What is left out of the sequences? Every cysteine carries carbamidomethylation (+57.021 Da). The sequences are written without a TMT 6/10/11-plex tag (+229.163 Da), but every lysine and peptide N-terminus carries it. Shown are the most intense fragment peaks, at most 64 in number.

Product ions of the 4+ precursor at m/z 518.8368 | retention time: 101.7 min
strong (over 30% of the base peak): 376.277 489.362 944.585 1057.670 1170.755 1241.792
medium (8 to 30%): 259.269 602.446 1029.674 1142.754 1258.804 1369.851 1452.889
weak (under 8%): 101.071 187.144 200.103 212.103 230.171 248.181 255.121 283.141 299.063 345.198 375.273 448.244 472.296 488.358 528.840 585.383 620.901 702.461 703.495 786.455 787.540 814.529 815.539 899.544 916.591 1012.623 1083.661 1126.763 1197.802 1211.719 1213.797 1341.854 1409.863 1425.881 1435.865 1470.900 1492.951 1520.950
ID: DKLELIAQTLLK
ID confidence: 99%
Modifications: only the fixed ones; Chemical formula: C87[13C]12H173N18[15N]3O25; Theoretical neutral mass: 2071.3225 Da; Precursor mass error: -2.1 ppm; Intensity explained: 86%; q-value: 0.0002; From protein: ATP-dependent zinc metalloprotease FtsH (ftsH, P37476); Neutral mass: 2071.318 Da
Fragment matches: 101.071 [Imm-Q] | 200.103 [internal AQ] | 230.171 [tag ion] | 345.198 [b1] | 376.277 [y1] | 489.362 [y2] | 602.446 [y3] | 702.461 [b2] | 703.495 [y4] | 787.540 [a3] | 814.529 [y5-NH3] | 815.539 [b3] | 916.591 [a4] | 944.585 [b4] | 1029.674 [a5] | 1057.670 [b5] | 1142.754 [a6] | 1170.755 [b6] | 1213.797 [a7] | 1241.792 [b7] | 1341.854 [a8] | 1369.851 [b8] | 1452.889 [b9-H2O] | 1470.900 [b9]

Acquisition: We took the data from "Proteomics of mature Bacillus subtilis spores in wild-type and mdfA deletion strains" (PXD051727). The biological source of the sample is Bacillus subtilis PY79. Sample conditions: strain: PY79; material: mature spores; extract: high pH reversed-phase peptide fraction; fraction: 8. Peptides were produced with trypsin as the protease. The mass spectrometer used for acquisition was Orbitrap Fusion.